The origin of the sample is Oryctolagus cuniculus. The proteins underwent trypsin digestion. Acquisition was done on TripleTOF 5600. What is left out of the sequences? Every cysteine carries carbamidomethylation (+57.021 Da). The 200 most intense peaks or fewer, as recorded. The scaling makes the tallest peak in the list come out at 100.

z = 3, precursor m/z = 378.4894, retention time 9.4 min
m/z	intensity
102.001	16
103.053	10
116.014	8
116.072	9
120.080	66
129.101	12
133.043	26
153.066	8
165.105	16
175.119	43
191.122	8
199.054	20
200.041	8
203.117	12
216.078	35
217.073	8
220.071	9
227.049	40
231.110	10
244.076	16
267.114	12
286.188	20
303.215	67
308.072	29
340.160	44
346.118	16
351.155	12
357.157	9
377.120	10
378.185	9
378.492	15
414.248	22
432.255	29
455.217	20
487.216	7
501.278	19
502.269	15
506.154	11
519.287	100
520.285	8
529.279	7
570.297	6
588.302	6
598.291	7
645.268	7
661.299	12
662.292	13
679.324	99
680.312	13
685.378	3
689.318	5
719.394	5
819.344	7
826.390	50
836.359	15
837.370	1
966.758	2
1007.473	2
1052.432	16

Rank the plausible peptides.
CM[+15.9949]FCSEKR [99%]

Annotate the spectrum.
120.080 is imm. F; 133.043 is a1; 175.119 is y1; 244.076 is b2-CH4SO; 286.188 is y2-NH3; 303.215 is y2; 308.072 is b2; 340.160 is y5²⁺; 357.157 is precursor-CH4SO³⁺; 378.492 is precursor³⁺; 414.248 is y3-H2O; 432.255 is y3; 455.217 is y7-CH4SO²⁺; 487.216 is y7²⁺; 501.278 is y4-H2O; 502.269 is y4-NH3; 519.287 is y4; 661.299 is y5-H2O; 662.292 is y5-NH3; 679.324 is y5; 826.390 is y6

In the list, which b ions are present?
b2.

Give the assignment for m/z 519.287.
Assignment for m/z 519.287: y4, i.e. the last 4 residues (SEKR), charge 1+.